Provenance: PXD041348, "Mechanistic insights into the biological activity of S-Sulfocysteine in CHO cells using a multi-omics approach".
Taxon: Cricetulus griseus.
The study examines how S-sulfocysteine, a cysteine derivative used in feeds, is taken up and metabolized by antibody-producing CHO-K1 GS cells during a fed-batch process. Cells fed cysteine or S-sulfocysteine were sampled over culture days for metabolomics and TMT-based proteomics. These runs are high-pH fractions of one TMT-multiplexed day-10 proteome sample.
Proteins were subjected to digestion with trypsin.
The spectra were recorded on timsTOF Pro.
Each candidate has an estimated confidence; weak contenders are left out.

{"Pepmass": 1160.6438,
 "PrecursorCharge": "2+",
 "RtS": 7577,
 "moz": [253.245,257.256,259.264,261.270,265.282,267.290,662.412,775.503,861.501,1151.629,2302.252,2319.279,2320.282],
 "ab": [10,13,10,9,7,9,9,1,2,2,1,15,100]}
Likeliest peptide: (+304.21)-VNIETPNVNMEIPGGK(+304.21) - tentative, 60%; another sequence or form - tentative, 40%
What each peak is:
  2320.282 precursor
  662.412 y4
  861.501 b5
  1151.629 precursor-H2O^2
  775.503 y5